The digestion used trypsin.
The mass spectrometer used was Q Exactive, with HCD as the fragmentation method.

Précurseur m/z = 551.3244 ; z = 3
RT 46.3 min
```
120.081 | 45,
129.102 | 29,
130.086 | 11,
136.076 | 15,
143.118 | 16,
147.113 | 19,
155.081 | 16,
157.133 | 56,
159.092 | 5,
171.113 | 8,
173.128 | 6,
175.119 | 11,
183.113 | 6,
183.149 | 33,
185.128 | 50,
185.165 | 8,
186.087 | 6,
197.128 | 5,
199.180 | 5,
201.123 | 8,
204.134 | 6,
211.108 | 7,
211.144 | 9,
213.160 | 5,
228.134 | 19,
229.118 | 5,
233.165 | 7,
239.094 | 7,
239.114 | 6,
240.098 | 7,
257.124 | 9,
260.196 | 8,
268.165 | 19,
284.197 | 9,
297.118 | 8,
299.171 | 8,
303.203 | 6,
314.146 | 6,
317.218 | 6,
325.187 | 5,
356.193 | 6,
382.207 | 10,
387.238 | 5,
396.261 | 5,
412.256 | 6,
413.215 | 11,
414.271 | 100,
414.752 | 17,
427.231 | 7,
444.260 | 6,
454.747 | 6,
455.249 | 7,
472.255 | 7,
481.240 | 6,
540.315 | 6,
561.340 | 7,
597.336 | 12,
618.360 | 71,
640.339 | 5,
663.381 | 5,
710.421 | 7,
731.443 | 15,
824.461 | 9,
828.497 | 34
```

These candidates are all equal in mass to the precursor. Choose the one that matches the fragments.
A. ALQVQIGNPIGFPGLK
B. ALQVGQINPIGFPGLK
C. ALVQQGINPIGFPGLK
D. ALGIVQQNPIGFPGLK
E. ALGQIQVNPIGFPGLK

C, that is, ALVQQGINPIGFPGLK. Matched b and y ion counts: 14 for A, 14 for B, 16 for C, 12 for D and 12 for E.

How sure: 99%
Fragment ions: 120.081 [imm. F], 129.102 [y1-H2O], 130.086 [y1-NH3], 143.118 [int(GI-CO)], 147.113 [y1], 155.081 [int(PG)], 157.133 [a2], 171.113 [int(GI)], 183.149 [int(PI-CO)], 185.128 [b2], 185.165 [int(LV-CO)], 186.087 [int(QG)], 211.144 [int(PI)], 213.160 [int(LV)], 228.134 [int(VQ)], 257.124 [int(QQ)], 260.196 [y2], 268.165 [int(PIG)], 284.197 [b3], 299.171 [int(QGI)], 314.146 [int(QQG)], 317.218 [y3], 325.187 [int(INP)], 356.193 [int(VQQ)], 382.207 [int(GINP)], 396.261 [y4-H2O], 412.256 [b4], 413.215 [int(VQQG)], 414.271 [y4], 414.752 [y8++], 427.231 [int(QQGI)], 540.315 [b5], 561.340 [y5], 597.336 [b6], 618.360 [y6], 710.421 [b7], 731.443 [y7], 824.461 [b8], 828.497 [y8]